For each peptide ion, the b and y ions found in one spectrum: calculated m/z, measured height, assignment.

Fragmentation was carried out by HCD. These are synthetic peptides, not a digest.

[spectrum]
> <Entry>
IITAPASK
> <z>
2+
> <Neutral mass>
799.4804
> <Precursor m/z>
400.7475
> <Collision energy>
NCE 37
m/z	Intensity	Annotation
147.113	53	y1
201.621	9	y4++
227.175	65	b2
234.145	421	y2
305.182	130	y3
328.223	5	b3
402.235	999	y4
473.272	109	y5
574.320	192	y6
687.404	38	y7

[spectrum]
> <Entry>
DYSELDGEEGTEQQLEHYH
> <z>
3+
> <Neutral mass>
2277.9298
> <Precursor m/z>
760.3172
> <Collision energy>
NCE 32
m/z	Intensity	Annotation
156.077	999	y1
279.098	398	b2
319.140	174	y2
366.130	159	b3
456.199	251	y3
495.172	45	b4
585.242	290	y4
621.281	106	y10++
685.802	145	y11++
698.326	205	y5
778.834	144	y13++
826.384	141	y6
836.348	234	y14++
892.890	192	y15++
954.443	122	y7
1000.927	134	y17++
1083.485	111	y8
1241.555	229	y10
1370.597	67	y11

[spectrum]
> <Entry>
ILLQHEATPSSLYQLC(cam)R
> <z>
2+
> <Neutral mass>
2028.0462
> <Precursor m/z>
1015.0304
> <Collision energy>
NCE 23
m/z	Intensity	Annotation
335.150	115	y2
605.377	132	b5
734.420	398	b6
781.375	364	y13++
805.457	344	b7
845.404	146	y14++
901.946	517	y15++
906.504	649	b8
958.488	99	y16++
1123.556	999	y9
1224.604	315	y10
1295.641	526	y11
1424.684	246	y12
1561.743	300	y13

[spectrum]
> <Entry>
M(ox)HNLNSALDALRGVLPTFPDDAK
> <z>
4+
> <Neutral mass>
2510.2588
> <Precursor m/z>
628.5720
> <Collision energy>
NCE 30
m/z	Intensity	Annotation
147.113	194	y1
218.150	296	y2
273.132	162	y5++
285.102	114	b2
346.666	66	y6++
357.155	94	b6++
399.145	71	b3
445.716	366	y8++
449.216	74	b8++
512.229	84	b4
545.257	999	y5
600.328	267	y17+++
626.271	117	b5
692.325	283	y6
705.351	264	b13++
713.304	163	b6
714.896	98	y13++
750.414	152	y14++
754.886	678	b14++
784.341	205	b7
793.373	197	y7
807.928	309	y15++
811.428	645	b15++
864.470	244	y16++
890.425	385	y8
910.478	81	b17++

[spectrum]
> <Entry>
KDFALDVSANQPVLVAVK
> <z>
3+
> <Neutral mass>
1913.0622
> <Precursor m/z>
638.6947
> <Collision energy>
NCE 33
m/z	Intensity	Annotation
147.113	393	y1
244.129	49	b2
246.181	73	y2
317.218	223	y3
363.250	219	y7++
391.198	51	b3
416.287	159	y4
438.727	47	b8++
462.235	60	b4
529.371	195	y5
531.267	53	b10++
575.319	207	b5
595.296	77	b11++
628.439	114	y6
690.346	335	b6
725.492	999	y7
789.414	180	b7
853.551	64	y8
876.446	148	b8
947.483	134	b9
967.594	83	y9
1061.526	80	b10

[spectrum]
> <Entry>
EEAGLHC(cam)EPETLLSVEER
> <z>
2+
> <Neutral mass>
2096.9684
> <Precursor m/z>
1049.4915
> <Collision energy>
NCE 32
m/z	Intensity	Annotation
175.119	113	y1
259.092	45	b2
304.162	165	y2
387.151	59	b4
433.204	96	y3
500.235	45	b5
532.273	55	y4
619.305	232	y5
637.294	249	b6
732.389	133	y6
797.325	142	b7
799.878	774	y13++
845.473	79	y7
856.420	68	y14++
884.930	146	y15++
920.449	299	y16++
926.367	251	b8
946.520	107	y8
984.970	45	y17++
1152.463	38	b10
1172.616	999	y10
1301.658	363	y11
1366.594	20	b12
1461.689	620	y12
1479.678	59	b13
1598.748	161	y13

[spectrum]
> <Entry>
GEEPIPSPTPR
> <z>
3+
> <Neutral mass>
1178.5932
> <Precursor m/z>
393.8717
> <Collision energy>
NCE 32
m/z	Intensity	Annotation
175.119	309	y1
187.071	999	b2
272.172	349	y2
373.219	165	y3
413.167	84	b4
470.272	235	y4
557.304	96	y5
654.357	464	y6

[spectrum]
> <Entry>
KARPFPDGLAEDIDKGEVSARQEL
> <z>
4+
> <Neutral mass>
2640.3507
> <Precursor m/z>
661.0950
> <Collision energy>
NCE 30
m/z	Intensity	Annotation
132.102	449	y1
406.724	190	b7++
435.235	176	b8++
491.777	384	b9++
527.296	187	b10++
558.804	221	y10++
591.817	128	b11++
600.362	214	b5
616.318	273	y11++
649.330	345	b12++
672.859	160	y12++
703.373	430	y6
730.362	435	y20+++
730.373	435	y13++
763.386	106	b14++
794.894	526	y14++
802.442	277	y7
812.441	173	b7
830.413	999	y15++
838.426	193	y23+++
869.463	286	b8
915.466	190	y17++
931.484	161	y8
972.979	112	y18++
982.547	115	b9
988.506	402	y9
1116.601	83	y10

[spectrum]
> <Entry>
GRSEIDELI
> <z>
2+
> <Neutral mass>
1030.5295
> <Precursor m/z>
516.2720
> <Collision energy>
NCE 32
m/z	Intensity	Annotation
132.102	273	y1
245.186	100	y2
329.661	14	b6++
430.204	67	b4
543.289	77	b5
658.315	360	b6
787.358	999	b7
900.442	268	b8

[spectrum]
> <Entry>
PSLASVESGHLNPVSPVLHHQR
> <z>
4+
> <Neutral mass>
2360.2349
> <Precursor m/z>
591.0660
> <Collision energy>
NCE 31
m/z	Intensity	Annotation
147.417	72	y3+++
175.119	355	y1
185.092	999	b2
289.151	345	y4++
298.176	526	b3
303.178	253	y2
345.693	244	y5++
369.213	353	b4
440.236	624	y3
443.754	686	y7++
456.245	90	b5
483.238	359	b10++
487.270	545	y8++
511.951	160	y13+++
536.804	82	y9++
539.780	158	b11++
555.314	79	b6
559.969	163	y15+++
577.295	882	y4
585.331	928	y10++
596.801	687	b12++
602.983	286	y16+++
636.006	200	y17+++
641.343	74	b19+++
642.352	430	y11++
665.017	726	y18+++
684.356	101	b7
688.696	767	y19+++
690.379	596	y5
694.862	90	b14++
698.894	207	y12++
726.391	461	y20+++
738.378	199	b15++
755.401	445	y21+++
786.904	147	b16++
789.448	98	y6
795.934	140	y14++
836.439	103	b17++
839.450	182	y15++
886.501	709	y7
903.972	322	y16++
953.506	104	y17++
973.533	736	y8
997.022	250	y18++
1032.540	211	y19++
1169.654	99	y10

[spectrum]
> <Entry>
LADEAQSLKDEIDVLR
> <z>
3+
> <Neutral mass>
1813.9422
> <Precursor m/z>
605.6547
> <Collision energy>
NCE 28
m/z	Intensity	Annotation
175.119	29	y1
185.128	238	b2
300.155	47	b3
387.271	46	y3
429.198	22	b4
494.277	19	y8++
500.235	17	b5
502.298	52	y4
594.335	69	y10++
615.382	33	y5
628.294	17	b6
658.364	83	y11++
693.883	147	y12++
758.404	168	y13++
815.918	999	y14++
851.436	630	y15++
859.452	69	y7
956.505	29	b9
987.547	32	y8

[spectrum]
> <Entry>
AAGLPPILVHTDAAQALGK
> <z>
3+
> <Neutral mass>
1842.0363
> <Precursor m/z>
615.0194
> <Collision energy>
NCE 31
m/z	Intensity	Annotation
143.081	83	b2
147.113	85	y1
159.113	16	y3++
200.103	288	b3
204.134	53	y2
313.187	91	b4
317.218	32	y3
388.255	22	y4
410.240	9	b5
516.314	12	y5
612.341	30	y12++
658.388	26	y7
664.372	21	b14++
668.883	20	y13++
717.409	125	y14++
765.936	999	y15++
773.415	27	y8
850.988	35	y17++
874.463	58	y9
1011.522	72	y10
1110.590	26	y11